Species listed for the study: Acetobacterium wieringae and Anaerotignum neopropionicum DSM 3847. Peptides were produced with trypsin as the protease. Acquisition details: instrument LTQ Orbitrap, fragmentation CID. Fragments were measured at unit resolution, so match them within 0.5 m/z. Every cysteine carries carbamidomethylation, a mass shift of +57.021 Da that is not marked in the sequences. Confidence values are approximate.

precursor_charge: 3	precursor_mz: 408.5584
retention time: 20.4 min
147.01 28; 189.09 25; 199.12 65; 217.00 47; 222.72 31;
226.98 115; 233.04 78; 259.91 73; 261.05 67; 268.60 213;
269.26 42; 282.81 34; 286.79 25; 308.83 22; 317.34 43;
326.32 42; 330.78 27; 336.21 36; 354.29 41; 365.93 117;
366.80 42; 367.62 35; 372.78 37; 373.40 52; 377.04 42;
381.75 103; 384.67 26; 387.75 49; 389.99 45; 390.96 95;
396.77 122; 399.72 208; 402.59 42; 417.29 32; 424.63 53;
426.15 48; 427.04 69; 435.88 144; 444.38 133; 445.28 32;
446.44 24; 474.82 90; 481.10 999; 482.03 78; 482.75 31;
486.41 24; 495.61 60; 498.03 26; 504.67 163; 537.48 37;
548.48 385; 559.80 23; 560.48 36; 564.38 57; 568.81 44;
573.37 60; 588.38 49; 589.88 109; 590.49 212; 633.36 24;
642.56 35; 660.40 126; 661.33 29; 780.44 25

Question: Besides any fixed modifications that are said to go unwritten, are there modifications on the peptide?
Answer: No modifications to list.

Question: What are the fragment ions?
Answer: y3 at 373.40; y4 at 444.38; y5 at 573.37; y6 at 660.40; y8^2 at 435.88; y9^2 at 504.67; b2 at 217.00; b3 at 354.29; b5 at 564.38; b7 at 780.44; b7^2 at 390.96; b7-H2O^2 at 381.75; a2 at 189.09; y4+i at 445.28; y6+i at 661.33

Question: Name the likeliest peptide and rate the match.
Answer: SEHPLSEAIIK (confidence 99%)